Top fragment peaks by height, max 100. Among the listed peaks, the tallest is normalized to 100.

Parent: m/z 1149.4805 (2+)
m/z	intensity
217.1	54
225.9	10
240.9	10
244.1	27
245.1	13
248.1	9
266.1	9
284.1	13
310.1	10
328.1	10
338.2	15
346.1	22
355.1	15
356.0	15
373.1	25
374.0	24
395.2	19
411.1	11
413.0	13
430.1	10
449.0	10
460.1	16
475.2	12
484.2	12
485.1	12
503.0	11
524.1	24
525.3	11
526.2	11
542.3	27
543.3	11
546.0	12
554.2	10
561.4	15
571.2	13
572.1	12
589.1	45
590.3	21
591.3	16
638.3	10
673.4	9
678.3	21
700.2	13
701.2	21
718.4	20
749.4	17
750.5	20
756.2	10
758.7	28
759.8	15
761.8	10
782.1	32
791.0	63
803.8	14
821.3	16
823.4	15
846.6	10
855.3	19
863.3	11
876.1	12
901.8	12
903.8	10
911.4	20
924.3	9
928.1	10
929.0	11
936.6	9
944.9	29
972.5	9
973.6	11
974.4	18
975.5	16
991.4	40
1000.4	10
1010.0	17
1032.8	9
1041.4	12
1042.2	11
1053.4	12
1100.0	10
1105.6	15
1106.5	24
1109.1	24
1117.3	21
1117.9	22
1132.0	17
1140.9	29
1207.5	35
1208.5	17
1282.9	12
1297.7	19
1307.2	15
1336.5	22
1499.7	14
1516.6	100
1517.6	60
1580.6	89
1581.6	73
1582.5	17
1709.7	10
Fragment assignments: {"y(2)+ +EK[+8.0142]": 284.1, "y(4)+ +EE": 542.3, "y(5)+ +K[+8.0142]": 678.3, "y(6)+ +A": 749.4, "y(7)+ +N": 863.3, "y(8)+ +Q": 991.4, "y(9)+ +D": 1106.5, "y(10)+ +T": 1207.5, "y(11)+ +E": 1336.5, "y(13)+ +PM[+15.9949]": 1580.6, "y(13)++": 791.0, "y(14)+ +E": 1709.7, "y(17)++ +ENE": 1041.4, "b(2)+ +SE": 217.1, "b(3)+ +E": 346.1, "b(4)+ +N": 460.1, "b(5)+ +E": 589.1, "y(2)-H2O+": 266.1, "y(3)-H2O+": 395.2, "y(8)-NH3+": 974.4, "y(13)-H2O++": 782.1, "b(3)-H2O+": 328.1, "b(5)-H2O+": 571.2, "b(6)-H2O+": 700.2, "b(6)-NH3+": 701.2, "y(4)+ M+1": 543.3, "b(5)+ M+1": 590.3, "y(10)+ M+1": 1208.5, "y(13)+ M+1": 1581.6}
Plausible peptides:
1. SEENEEPM[+15.9949]ETDQNAK[+8.0142]EEEK[+8.0142] | near certain, 99%
Elemental formula: C77[13C]12H140N20[15N]4O44S | Precursor mass error: +0.2 ppm | Cleavages seen: 14 of 18 | Protein's organism: Homo sapiens | Stretches of unproven order: S1-E2, P7-M8, E18-K19

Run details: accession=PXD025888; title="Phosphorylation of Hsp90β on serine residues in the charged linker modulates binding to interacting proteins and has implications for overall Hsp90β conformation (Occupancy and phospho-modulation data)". Source species: Homo sapiens. Run on Orbitrap Fusion. Low-resolution MS/MS; allow 0.5 m/z on fragment masses.